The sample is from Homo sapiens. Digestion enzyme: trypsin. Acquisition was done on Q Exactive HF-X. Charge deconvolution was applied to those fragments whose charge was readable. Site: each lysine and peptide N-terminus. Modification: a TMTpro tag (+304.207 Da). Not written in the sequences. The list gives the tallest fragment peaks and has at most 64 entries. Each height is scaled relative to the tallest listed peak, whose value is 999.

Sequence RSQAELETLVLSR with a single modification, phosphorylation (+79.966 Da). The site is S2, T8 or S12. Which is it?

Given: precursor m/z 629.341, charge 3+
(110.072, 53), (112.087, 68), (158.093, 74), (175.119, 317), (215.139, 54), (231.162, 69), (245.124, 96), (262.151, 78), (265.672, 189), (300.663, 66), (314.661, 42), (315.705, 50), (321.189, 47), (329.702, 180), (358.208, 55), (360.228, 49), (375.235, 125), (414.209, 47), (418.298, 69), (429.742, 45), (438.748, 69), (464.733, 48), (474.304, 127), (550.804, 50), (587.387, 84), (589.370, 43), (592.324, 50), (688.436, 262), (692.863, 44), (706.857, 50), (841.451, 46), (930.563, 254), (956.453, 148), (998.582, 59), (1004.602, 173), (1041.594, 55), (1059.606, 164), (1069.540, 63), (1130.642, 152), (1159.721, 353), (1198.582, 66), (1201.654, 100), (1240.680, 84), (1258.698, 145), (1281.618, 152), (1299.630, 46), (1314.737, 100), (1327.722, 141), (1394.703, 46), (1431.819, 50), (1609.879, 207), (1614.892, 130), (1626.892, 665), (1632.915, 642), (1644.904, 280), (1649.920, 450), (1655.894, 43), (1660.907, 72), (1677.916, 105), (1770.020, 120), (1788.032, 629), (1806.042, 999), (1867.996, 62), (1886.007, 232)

Agreement with y6 at 688.436, y8 at 930.563 and y9 at 1059.606 is found for S2 but not for T8. The fragment evidence, y6 at 688.436, y8 at 930.563 and y9 at 1059.606, agrees with S2 but not with S12. The site is S2: RS[+79.9663]QAELETLVLSR.

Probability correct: 99%
Ion assignments: 112.087 is R-NH3 immonium; 158.093 is y1-NH3; 175.119 is y1; 231.162 is b1²⁺; 245.124 is y2-NH3; 262.151 is y2; 265.672 is b2-H3PO4²⁺; 314.661 is b2²⁺; 329.702 is b3-H3PO4²⁺; 358.208 is y3-NH3; 375.235 is y3; 414.209 is b4²⁺; 429.742 is b5-H3PO4²⁺; 474.304 is y4; 550.804 is b7-H3PO4²⁺; 587.387 is y5; 688.436 is y6; 706.857 is b9²⁺; 930.563 is y8; 956.453 is b5; 1041.594 is y9-H2O; 1059.606 is y9; 1069.540 is b6; 1130.642 is y10; 1198.582 is b7; 1201.654 is b8-H3PO4; 1240.680 is y11-H2O; 1258.698 is y11; 1281.618 is b8-H2O; 1299.630 is b8; 1314.737 is b9-H3PO4; 1327.722 is y12-H3PO4; 1394.703 is b9-H2O; 1886.007 is precursor